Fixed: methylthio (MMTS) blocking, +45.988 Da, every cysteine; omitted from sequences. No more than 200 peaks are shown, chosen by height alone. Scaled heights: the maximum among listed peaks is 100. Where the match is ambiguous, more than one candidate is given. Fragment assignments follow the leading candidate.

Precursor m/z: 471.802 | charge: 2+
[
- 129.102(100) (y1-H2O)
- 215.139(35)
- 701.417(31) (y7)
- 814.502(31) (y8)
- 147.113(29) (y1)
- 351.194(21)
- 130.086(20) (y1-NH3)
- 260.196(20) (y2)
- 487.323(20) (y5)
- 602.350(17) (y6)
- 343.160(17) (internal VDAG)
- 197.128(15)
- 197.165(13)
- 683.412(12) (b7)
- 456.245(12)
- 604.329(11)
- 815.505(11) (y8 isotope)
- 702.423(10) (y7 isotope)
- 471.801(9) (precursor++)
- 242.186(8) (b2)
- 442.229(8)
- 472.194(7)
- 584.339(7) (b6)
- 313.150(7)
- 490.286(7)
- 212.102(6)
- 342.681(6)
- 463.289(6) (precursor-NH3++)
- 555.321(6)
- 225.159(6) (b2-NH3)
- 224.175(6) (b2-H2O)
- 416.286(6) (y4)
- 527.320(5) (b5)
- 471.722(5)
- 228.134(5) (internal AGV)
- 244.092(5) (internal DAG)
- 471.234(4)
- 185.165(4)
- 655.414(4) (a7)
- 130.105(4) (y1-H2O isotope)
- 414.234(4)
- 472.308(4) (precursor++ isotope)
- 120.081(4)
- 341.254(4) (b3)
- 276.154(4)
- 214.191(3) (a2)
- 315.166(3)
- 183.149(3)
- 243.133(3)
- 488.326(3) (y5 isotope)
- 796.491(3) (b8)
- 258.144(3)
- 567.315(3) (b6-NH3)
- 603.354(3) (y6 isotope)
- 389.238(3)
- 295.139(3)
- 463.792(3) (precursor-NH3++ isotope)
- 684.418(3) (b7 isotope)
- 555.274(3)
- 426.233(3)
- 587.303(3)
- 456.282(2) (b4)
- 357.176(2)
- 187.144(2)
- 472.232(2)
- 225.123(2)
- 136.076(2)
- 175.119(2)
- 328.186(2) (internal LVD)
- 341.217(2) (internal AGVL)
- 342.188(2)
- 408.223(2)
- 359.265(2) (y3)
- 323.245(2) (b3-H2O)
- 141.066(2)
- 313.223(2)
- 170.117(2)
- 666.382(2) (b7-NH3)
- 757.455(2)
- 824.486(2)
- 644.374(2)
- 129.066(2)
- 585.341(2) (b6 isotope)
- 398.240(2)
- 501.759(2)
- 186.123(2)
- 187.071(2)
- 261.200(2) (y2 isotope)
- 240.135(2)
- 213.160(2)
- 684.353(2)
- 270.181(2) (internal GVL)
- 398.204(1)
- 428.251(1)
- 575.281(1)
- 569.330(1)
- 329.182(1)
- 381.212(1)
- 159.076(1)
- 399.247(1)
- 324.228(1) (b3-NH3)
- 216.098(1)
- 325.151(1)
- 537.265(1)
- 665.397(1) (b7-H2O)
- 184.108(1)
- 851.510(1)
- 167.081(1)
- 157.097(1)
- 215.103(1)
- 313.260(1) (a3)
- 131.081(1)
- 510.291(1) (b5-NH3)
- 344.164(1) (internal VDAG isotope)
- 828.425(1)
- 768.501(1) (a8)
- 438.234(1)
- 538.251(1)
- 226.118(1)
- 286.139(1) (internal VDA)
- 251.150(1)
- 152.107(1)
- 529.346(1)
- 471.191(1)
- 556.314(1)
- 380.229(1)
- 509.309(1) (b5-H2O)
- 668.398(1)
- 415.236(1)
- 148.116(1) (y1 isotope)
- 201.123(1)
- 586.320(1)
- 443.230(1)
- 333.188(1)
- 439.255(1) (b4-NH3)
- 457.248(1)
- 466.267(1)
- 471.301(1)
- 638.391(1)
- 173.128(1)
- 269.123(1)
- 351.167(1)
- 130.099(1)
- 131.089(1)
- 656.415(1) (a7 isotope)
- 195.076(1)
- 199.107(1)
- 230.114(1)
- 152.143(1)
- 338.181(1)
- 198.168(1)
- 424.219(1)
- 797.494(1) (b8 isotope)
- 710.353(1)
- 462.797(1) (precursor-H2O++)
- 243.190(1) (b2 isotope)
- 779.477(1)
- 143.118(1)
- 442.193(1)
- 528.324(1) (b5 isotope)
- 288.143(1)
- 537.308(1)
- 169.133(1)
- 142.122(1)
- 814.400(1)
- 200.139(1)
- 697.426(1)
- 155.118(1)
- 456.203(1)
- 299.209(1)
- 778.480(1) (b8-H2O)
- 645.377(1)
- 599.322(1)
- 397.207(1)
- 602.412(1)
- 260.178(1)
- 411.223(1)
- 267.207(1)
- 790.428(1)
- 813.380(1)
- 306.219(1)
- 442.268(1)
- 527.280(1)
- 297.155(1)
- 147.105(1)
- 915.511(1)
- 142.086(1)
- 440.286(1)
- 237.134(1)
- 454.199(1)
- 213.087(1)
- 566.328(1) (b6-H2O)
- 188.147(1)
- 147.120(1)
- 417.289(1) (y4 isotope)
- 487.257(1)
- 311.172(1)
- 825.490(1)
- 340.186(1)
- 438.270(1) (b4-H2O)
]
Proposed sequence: KLVDAGVLK
Match confidence: secure, 99%
Elemental formula: C43H79N11O12
Monoisotopic mass: 941.5910 Da
Backbone bonds with an ion: 8 of 8

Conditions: Species sampled: Marchantia polymorpha. Digestion was done with trypsin. Spectra were acquired by HCD fragmentation; the instrument was Orbitrap Exploris 480.